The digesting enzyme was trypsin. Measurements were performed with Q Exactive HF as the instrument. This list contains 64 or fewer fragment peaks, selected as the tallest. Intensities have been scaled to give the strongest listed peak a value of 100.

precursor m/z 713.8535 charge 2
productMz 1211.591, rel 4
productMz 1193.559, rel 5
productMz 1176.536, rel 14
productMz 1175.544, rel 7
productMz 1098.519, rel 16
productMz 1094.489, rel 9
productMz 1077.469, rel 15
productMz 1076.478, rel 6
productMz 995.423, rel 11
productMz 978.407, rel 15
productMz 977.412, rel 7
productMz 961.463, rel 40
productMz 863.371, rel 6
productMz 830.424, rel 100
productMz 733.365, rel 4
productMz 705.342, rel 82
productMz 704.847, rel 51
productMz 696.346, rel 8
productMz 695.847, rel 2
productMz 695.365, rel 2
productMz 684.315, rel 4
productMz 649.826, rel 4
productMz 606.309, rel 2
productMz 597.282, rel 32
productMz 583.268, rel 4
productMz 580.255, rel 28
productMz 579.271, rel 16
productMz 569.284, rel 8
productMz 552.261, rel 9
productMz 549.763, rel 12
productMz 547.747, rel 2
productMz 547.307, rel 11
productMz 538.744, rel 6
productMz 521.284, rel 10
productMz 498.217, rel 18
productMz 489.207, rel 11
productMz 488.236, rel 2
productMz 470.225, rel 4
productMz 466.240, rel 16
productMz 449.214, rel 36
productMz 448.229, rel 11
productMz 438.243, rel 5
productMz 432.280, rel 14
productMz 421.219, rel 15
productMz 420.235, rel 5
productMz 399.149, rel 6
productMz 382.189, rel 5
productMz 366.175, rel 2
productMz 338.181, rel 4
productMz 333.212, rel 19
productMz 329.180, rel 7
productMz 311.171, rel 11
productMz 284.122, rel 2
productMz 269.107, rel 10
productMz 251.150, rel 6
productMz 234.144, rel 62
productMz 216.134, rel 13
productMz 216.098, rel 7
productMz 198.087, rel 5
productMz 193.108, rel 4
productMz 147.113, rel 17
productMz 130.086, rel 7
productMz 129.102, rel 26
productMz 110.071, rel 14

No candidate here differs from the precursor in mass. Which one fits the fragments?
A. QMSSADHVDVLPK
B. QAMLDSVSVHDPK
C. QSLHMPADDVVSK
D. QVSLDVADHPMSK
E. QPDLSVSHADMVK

Result: C, QSLHMPADDVVSK.

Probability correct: 0.99
Fragment assignments:
110.07 → imm. H
129.10 → y1-H2O
130.09 → y1-NH3
147.11 → y1
198.09 → b2-H2O
216.10 → b2
216.13 → y2-H2O
234.14 → y2
251.15 → int LH
269.11 → int HM
284.12 → int PAD
311.17 → b3-H2O
329.18 → b3
333.21 → y3
338.18 → int SLH
382.19 → int LHM
399.15 → int PADD
432.28 → y4
438.24 → a4
448.23 → b4-H2O
449.21 → b4-NH3
466.24 → b4
489.21 → b9-H2O++
498.22 → b9++
538.74 → b10-H2O++
547.31 → y5
547.75 → b10++
549.76 → y10++
569.28 → a5
579.27 → b5-H2O
580.26 → b5-NH3
597.28 → b5
606.31 → y11++
649.83 → y12++
704.85 → p-H2O++
705.34 → p-NH3++
733.37 → y7
830.42 → y8
863.37 → b8-NH3
961.46 → y9
977.41 → b9-H2O
978.41 → b9-NH3
995.42 → b9
1076.48 → b10-H2O
1077.47 → b10-NH3
1094.49 → b10
1098.52 → y10
1175.54 → b11-H2O
1176.54 → b11-NH3
1193.56 → b11
1211.59 → y11